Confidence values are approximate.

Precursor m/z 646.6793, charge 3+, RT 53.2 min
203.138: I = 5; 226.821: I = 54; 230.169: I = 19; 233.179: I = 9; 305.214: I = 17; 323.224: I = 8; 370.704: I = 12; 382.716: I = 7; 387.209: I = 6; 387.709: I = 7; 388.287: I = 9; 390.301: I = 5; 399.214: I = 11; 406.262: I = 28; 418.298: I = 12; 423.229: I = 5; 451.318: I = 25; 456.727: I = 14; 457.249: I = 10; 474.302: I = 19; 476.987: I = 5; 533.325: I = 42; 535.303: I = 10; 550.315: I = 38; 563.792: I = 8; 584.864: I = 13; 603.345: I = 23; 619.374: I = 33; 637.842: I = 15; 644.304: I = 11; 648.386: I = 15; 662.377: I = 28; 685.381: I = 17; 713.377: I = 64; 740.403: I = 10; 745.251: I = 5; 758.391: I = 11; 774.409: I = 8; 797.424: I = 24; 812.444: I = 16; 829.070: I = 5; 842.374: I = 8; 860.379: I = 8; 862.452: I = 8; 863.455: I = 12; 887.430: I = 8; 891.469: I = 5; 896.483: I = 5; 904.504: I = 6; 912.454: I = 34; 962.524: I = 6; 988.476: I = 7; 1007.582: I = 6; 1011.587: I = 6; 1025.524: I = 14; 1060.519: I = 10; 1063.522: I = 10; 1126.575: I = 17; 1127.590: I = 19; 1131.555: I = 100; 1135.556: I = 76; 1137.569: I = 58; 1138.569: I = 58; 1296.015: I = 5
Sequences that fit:
- [TMTpro]-TSGYVTLDGHEVVTR: 99%
Chemical formula: C78[13C]7H137N21[15N]2O28 | Calculated monoisotopic mass: 1937.0179 Da | Mass error: -0.9 ppm | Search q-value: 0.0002 | Order not shown by the fragments: S2-G3, V12-R15
Peak labels:
mz,ion
305.214,cleaved tag
370.704,y6(2+)
399.214,y7(2+)
406.262,b1
456.727,y8(2+)
474.302,y4
550.315,b3
563.792,y10(2+)
603.345,y5
685.381,a4
713.377,b4
740.403,y6
797.424,y7
812.444,b5
912.454,y8
1025.524,y9
1126.575,y10

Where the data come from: Protein cleavage by trypsin. The instrument was Orbitrap Fusion Lumos.